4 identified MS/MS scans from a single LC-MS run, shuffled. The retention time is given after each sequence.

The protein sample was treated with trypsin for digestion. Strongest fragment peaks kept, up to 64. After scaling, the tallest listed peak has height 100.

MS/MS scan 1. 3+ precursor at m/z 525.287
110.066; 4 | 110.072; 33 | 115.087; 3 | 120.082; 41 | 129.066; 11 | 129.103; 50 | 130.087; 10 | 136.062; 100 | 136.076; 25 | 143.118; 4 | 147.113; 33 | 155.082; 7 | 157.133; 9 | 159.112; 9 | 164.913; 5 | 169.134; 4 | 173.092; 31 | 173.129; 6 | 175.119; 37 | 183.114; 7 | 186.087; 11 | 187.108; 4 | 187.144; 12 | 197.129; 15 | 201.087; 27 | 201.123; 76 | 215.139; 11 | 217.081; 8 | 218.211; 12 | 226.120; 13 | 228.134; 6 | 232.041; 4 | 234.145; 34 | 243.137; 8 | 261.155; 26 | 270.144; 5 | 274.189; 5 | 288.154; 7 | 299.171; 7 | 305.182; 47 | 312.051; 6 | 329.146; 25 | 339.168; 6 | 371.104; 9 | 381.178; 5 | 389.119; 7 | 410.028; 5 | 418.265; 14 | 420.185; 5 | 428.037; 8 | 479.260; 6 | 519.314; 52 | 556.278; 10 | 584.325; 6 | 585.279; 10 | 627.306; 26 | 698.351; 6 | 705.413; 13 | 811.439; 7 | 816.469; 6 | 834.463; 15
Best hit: AEQINALESVTIASK
Confidence: 0.99
Annotated peaks:
110.066; 4 "?" | 110.072; 33 "?" | 115.087; 3 "?" | 120.082; 41 "?" | 129.066; 11 "?" | 129.103; 50 "y1-H2O" | 130.087; 10 "y1-NH3" | 136.062; 100 "?" | 136.076; 25 "?" | 143.118; 4 "?" | 147.113; 33 "y1" | 155.082; 7 "?" | 157.133; 9 "?" | 159.112; 9 "internal SV-CO" | 164.913; 5 "?" | 169.134; 4 "?" | 173.092; 31 "a2" | 173.129; 6 "?" | 175.119; 37 "?" | 183.114; 7 "?" | 186.087; 11 "internal NA" | 187.108; 4 "internal SV" | 187.144; 12 "internal TI-CO" | 197.129; 15 "internal TI-H2O" | 201.087; 27 "b2" | 201.123; 76 "y4-NH3²⁺" | 215.139; 11 "internal TI" | 217.081; 8 "internal ES" | 218.211; 12 "?" | 226.120; 13 "?" | 228.134; 6 "internal IN" | 232.041; 4 "?" | 234.145; 34 "y2" | 243.137; 8 "?" | 261.155; 26 "?" | 270.144; 5 "?" | 274.189; 5 "?" | 288.154; 7 "y3-NH3" | 299.171; 7 "internal INA" | 305.182; 47 "y3" | 312.051; 6 "?" | 329.146; 25 "b3" | 339.168; 6 "?" | 371.104; 9 "?" | 381.178; 5 "?" | 389.119; 7 "?" | 410.028; 5 "?" | 418.265; 14 "y4" | 420.185; 5 "?" | 428.037; 8 "?" | 479.260; 6 "?" | 519.314; 52 "y5" | 556.278; 10 "b5" | 584.325; 6 "?" | 585.279; 10 "?" | 627.306; 26 "b6" | 698.351; 6 "?" | 705.413; 13 "y7" | 811.439; 7 "?" | 816.469; 6 "?" | 834.463; 15 "y8"
Eluted at 49.2 min

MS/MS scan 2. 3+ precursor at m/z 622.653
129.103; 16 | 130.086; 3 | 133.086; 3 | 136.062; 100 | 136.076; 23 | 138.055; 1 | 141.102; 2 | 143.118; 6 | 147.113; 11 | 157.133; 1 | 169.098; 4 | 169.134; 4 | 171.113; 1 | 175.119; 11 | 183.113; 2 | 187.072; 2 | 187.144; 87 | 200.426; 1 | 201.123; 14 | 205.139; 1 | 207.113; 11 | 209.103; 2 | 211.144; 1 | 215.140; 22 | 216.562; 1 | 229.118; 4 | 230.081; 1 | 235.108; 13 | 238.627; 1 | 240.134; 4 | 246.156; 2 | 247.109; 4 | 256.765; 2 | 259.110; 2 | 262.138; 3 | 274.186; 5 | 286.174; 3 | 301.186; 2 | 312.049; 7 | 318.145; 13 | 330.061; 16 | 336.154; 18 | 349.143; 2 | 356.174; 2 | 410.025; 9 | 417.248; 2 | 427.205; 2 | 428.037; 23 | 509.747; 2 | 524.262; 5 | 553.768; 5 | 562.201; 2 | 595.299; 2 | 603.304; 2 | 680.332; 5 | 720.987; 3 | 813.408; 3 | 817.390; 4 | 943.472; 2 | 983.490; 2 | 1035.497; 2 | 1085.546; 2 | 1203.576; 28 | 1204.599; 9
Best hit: TIAYTLPAAFHAFAEDK
Confidence: 0.99
Annotated peaks:
129.103; 16 "y1-H2O" | 130.086; 3 "y1-NH3" | 133.086; 3 "?" | 136.062; 100 "?" | 136.076; 23 "immonium Y" | 138.055; 1 "?" | 141.102; 2 "?" | 143.118; 6 "?" | 147.113; 11 "y1" | 157.133; 1 "?" | 169.098; 4 "?" | 169.134; 4 "?" | 171.113; 1 "?" | 175.119; 11 "?" | 183.113; 2 "?" | 187.072; 2 "?" | 187.144; 87 "a2" | 200.426; 1 "?" | 201.123; 14 "?" | 205.139; 1 "?" | 207.113; 11 "?" | 209.103; 2 "?" | 211.144; 1 "?" | 215.140; 22 "b2" | 216.562; 1 "?" | 229.118; 4 "?" | 230.081; 1 "?" | 235.108; 13 "?" | 238.627; 1 "?" | 240.134; 4 "internal PAA" | 246.156; 2 "?" | 247.109; 4 "?" | 256.765; 2 "?" | 259.110; 2 "?" | 262.138; 3 "y2" | 274.186; 5 "?" | 286.174; 3 "b3" | 301.186; 2 "?" | 312.049; 7 "?" | 318.145; 13 "internal AYT-H2O" | 330.061; 16 "?" | 336.154; 18 "internal AYT" | 349.143; 2 "?" | 356.174; 2 "internal AFH" | 410.025; 9 "?" | 417.248; 2 "?" | 427.205; 2 "?" | 428.037; 23 "?" | 509.747; 2 "?" | 524.262; 5 "internal PAAFH" | 553.768; 5 "y10²⁺" | 562.201; 2 "?" | 595.299; 2 "internal PAAFHA" | 603.304; 2 "?" | 680.332; 5 "y6" | 720.987; 3 "?" | 813.408; 3 "?" | 817.390; 4 "y7" | 943.472; 2 "?" | 983.490; 2 "?" | 1035.497; 2 "y9" | 1085.546; 2 "?" | 1203.576; 28 "y11" | 1204.599; 9 "?"
Eluted at 60.9 min

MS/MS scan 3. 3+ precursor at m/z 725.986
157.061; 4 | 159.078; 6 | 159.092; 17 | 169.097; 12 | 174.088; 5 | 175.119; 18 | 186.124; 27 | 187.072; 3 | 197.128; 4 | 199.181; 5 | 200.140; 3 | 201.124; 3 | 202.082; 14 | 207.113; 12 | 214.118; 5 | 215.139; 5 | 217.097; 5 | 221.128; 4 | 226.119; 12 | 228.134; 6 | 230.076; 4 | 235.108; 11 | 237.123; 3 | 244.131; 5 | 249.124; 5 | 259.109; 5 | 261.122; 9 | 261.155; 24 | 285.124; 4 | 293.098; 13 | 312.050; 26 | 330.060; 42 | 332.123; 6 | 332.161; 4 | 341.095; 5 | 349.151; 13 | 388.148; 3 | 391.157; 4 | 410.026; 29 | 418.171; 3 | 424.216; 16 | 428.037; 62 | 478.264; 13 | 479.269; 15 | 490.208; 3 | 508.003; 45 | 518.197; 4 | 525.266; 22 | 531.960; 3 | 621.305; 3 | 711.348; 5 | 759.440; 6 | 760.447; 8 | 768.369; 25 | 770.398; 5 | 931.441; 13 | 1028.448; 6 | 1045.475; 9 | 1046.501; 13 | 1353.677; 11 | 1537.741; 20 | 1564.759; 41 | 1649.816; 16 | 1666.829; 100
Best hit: NSFSANDFTFNYGWTYNK
Confidence: 0.99
Annotated peaks:
157.061; 4 "?" | 159.078; 6 "?" | 159.092; 17 "immonium W" | 169.097; 12 "?" | 174.088; 5 "a2" | 175.119; 18 "?" | 186.124; 27 "?" | 187.072; 3 "?" | 197.128; 4 "?" | 199.181; 5 "?" | 200.140; 3 "?" | 201.124; 3 "?" | 202.082; 14 "b2" | 207.113; 12 "?" | 214.118; 5 "?" | 215.139; 5 "?" | 217.097; 5 "?" | 221.128; 4 "?" | 226.119; 12 "?" | 228.134; 6 "?" | 230.076; 4 "?" | 235.108; 11 "?" | 237.123; 3 "?" | 244.131; 5 "y2-NH3" | 249.124; 5 "?" | 259.109; 5 "?" | 261.122; 9 "?" | 261.155; 24 "y2" | 285.124; 4 "?" | 293.098; 13 "?" | 312.050; 26 "?" | 330.060; 42 "?" | 332.123; 6 "b3-NH3" | 332.161; 4 "?" | 341.095; 5 "?" | 349.151; 13 "b3" | 388.148; 3 "internal SAND" | 391.157; 4 "?" | 410.026; 29 "?" | 418.171; 3 "b4-H2O" | 424.216; 16 "y3" | 428.037; 62 "?" | 478.264; 13 "?" | 479.269; 15 "?" | 490.208; 3 "?" | 508.003; 45 "?" | 518.197; 4 "?" | 525.266; 22 "y4" | 531.960; 3 "?" | 621.305; 3 "?" | 711.348; 5 "y5" | 759.440; 6 "?" | 760.447; 8 "?" | 768.369; 25 "y6" | 770.398; 5 "?" | 931.441; 13 "y7" | 1028.448; 6 "y8-NH3" | 1045.475; 9 "y8" | 1046.501; 13 "?" | 1353.677; 11 "?" | 1537.741; 20 "?" | 1564.759; 41 "?" | 1649.816; 16 "?" | 1666.829; 100 "?"
Eluted at 62.7 min

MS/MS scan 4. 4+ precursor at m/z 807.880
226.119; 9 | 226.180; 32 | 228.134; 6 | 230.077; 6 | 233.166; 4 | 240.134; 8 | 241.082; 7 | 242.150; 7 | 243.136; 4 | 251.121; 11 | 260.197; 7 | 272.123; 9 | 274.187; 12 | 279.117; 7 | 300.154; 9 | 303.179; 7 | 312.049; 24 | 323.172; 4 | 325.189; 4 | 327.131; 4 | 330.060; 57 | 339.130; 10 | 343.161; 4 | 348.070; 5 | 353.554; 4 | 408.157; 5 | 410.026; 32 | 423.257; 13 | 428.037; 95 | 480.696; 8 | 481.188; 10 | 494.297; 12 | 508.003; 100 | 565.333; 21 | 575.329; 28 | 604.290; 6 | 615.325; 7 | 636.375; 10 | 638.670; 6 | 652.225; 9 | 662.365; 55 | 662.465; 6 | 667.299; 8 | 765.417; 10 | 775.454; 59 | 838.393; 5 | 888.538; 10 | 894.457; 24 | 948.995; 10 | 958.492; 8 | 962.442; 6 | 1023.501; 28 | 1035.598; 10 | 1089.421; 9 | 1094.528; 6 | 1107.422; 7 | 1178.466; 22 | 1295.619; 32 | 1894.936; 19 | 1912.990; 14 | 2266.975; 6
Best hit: MFEEDPQTEAIVMIGEIGGSAEEEAAAYIK
Confidence: 0.99
Annotated peaks:
226.119; 9 "?" | 226.180; 32 "?" | 228.134; 6 "internal IGG" | 230.077; 6 "?" | 233.166; 4 "?" | 240.134; 8 "?" | 241.082; 7 "?" | 242.150; 7 "?" | 243.136; 4 "?" | 251.121; 11 "a2" | 260.197; 7 "y2" | 272.123; 9 "internal EAA" | 274.187; 12 "?" | 279.117; 7 "b2" | 300.154; 9 "internal IGE" | 303.179; 7 "?" | 312.049; 24 "?" | 323.172; 4 "?" | 325.189; 4 "?" | 327.131; 4 "?" | 330.060; 57 "?" | 339.130; 10 "?" | 343.161; 4 "internal EAAA" | 348.070; 5 "?" | 353.554; 4 "?" | 408.157; 5 "b3" | 410.026; 32 "?" | 423.257; 13 "y3" | 428.037; 95 "?" | 480.696; 8 "?" | 481.188; 10 "?" | 494.297; 12 "y4" | 508.003; 100 "?" | 565.333; 21 "y5" | 575.329; 28 "?" | 604.290; 6 "?" | 615.325; 7 "?" | 636.375; 10 "y6" | 638.670; 6 "?" | 652.225; 9 "b5" | 662.365; 55 "?" | 662.465; 6 "?" | 667.299; 8 "?" | 765.417; 10 "y7" | 775.454; 59 "?" | 838.393; 5 "?" | 888.538; 10 "?" | 894.457; 24 "y8" | 948.995; 10 "?" | 958.492; 8 "?" | 962.442; 6 "?" | 1023.501; 28 "y9" | 1035.598; 10 "?" | 1089.421; 9 "b9-H2O" | 1094.528; 6 "y10" | 1107.422; 7 "b9" | 1178.466; 22 "b10" | 1295.619; 32 "y13" | 1894.936; 19 "?" | 1912.990; 14 "?" | 2266.975; 6 "?"
Eluted at 82.1 min